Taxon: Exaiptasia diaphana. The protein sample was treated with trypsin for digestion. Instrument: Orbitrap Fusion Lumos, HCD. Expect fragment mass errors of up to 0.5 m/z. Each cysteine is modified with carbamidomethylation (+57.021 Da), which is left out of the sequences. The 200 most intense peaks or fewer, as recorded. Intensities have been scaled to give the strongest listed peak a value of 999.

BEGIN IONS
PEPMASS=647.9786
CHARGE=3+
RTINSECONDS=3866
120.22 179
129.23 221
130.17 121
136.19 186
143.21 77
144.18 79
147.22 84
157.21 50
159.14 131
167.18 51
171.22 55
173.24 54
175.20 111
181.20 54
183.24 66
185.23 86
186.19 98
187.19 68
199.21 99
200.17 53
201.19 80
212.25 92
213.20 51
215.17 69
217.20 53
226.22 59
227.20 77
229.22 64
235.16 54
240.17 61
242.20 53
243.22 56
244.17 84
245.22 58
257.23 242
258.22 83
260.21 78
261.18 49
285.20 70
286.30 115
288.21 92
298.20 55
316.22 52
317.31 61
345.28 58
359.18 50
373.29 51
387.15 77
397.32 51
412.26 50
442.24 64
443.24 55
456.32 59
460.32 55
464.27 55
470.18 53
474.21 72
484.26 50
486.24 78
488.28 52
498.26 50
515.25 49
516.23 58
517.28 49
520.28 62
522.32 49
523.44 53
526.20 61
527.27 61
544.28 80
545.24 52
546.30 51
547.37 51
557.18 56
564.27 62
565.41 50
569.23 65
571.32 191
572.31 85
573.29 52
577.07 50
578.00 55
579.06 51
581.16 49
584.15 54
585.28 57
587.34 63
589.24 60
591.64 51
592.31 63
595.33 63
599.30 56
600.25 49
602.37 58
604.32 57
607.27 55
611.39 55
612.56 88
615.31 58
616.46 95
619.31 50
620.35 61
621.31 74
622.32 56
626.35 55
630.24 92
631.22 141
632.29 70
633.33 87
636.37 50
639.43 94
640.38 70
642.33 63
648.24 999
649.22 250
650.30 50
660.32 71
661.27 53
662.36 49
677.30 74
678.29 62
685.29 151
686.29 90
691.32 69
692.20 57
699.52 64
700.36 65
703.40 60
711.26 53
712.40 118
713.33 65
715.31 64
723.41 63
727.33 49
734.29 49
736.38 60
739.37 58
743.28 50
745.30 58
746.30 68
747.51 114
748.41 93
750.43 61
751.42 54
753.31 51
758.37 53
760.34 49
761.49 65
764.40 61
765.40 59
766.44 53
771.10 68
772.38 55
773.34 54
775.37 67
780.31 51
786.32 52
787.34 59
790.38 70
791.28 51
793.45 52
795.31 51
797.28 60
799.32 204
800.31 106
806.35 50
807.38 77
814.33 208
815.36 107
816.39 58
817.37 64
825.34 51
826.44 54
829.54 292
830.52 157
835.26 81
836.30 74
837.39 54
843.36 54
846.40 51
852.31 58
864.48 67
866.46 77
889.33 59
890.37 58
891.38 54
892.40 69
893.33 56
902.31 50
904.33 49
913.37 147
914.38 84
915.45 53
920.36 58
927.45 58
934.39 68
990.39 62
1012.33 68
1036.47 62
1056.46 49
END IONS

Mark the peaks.
175.20 -> y1 +R, 345.28 -> y3 +AV, 474.21 -> y4 +E, 571.32 -> y5 +P, 286.30 -> y5^2+, 685.29 -> y6 +N, 814.33 -> y7 +E, 913.37 -> y8 +V, 257.23 -> b3 +AGQ, 544.28 -> b5 +WT, 799.32 -> b14^2+, 129.23 -> b2 or b3^2+, 159.14 -> Imm-W, 572.31 -> y5 iso1, 815.36 -> y7 iso1, 914.38 -> y8 iso1

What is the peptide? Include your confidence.
AGQWTPECVVENPEAVR 0.99